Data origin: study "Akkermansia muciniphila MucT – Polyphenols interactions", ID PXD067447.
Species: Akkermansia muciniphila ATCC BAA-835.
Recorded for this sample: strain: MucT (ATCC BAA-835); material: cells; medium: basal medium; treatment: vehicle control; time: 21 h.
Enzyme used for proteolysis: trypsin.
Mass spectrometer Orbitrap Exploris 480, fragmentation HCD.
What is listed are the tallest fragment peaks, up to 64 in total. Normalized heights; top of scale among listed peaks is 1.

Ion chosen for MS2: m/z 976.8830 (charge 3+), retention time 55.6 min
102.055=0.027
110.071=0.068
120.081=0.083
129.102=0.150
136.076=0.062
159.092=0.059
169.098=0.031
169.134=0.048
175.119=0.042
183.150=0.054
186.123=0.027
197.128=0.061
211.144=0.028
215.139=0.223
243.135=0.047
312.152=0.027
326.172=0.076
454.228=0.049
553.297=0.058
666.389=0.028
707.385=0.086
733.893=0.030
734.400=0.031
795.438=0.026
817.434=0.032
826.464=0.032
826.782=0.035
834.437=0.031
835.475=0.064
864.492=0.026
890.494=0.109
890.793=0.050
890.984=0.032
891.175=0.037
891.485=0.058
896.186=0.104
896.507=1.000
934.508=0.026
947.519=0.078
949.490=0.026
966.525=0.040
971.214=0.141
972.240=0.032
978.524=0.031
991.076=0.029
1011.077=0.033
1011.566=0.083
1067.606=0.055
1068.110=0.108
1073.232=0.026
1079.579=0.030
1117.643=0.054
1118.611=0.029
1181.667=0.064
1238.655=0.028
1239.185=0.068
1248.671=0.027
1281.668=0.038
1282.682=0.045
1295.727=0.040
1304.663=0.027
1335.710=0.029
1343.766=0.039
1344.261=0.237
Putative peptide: EIPLDQVLKILAEGKSDLMKGFISQR (0.90)
Modified residues: none
Chemical formula: C131H222N34O39S
Monoisotopic mass: 2927.6154 Da
Mass error: +4.0 ppm
Share of listed intensity explained: 35%
Bonds covered: 9 of 25
Source protein: DNA topoisomerase (Amuc_0898, B2UQJ6)
Protein positions: 775-800
Organism: Akkermansia muciniphila
Observed mass: 2927.627 Da
Order taken from the database: E1-I2, P3-V7, K9-E13, G14-K15, S16-L18, G21-Q25
Interpreted peaks: 102.055: a(1), 120.081: imm. F, 175.119: y(1), 215.139: a(2), 243.135: b(2), 326.172: int PLD, 454.228: int PLDQ, 553.297: int PLDQV, 666.389: int PLDQVL, 707.385: y(6), 733.893: y(13)(2+), 734.400: y(13)(2+) M+1, 795.438: b(7), 835.475: y(7), 890.494: b(8)-H2O, 891.485: b(8)-NH3, 949.490: y(8)-NH3, 966.525: y(8), 971.214: prec-NH3(3+), 1011.077: y(18)(2+), 1067.606: y(19)(2+), 1068.110: y(19)(2+) M+1, 1281.668: y(11), 1282.682: y(11) M+1, 1343.766: y(24)(2+)